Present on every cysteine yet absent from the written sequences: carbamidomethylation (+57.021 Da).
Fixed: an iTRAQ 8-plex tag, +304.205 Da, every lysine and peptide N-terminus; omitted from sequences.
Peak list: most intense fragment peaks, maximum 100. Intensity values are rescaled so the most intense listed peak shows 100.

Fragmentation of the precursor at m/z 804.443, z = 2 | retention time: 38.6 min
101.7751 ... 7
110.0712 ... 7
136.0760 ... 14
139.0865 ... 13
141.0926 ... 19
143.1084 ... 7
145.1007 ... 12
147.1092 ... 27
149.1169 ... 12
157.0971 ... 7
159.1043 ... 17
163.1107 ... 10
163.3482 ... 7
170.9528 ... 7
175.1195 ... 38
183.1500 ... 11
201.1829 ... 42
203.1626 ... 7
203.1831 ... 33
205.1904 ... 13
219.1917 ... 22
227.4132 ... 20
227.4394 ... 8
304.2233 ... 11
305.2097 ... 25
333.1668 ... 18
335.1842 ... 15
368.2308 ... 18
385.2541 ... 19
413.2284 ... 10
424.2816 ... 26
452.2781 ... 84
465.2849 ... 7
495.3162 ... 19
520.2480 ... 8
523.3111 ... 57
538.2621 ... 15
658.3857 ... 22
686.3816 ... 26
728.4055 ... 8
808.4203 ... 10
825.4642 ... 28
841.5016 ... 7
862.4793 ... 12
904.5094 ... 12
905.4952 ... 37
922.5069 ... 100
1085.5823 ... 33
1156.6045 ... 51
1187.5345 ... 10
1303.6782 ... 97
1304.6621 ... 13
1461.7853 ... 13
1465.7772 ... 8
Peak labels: y1 175.1195, y3 385.2541, y7 728.4055, y8 825.4642, y8 2+ 413.2284, y9 922.5069, y10 1085.5823, y11 1156.6045, b1 452.2781, b2 523.3111, b3 686.3816, y3-NH3 368.2308, y8-NH3 808.4203, y9-H2O 904.5094, y9-NH3 905.4952, b5-H2O 862.4793, b10-NH3 1303.6782, a1 424.2816, a2 495.3162, a3 658.3857, internal PPGGTQ 538.2621, Y immonium 136.0760, tag ion 305.2097
Candidate peptides:
#1 FAYPPGGTQPIR [0.99]
Monoisotopic mass: 1606.8774 Da | Protein match: Basement membrane-specific heparan sulfate proteoglycan core protein (HSPG2, A0A452EN03) | Residues: 2330-2341

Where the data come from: Derived from Capra hircus. Sample details: strain: Anhui white goat; material: ovary; itraq mix: prepubertal and pubertal ovaries. Protease for the digest: trypsin. Spectra from Q Exactive HF.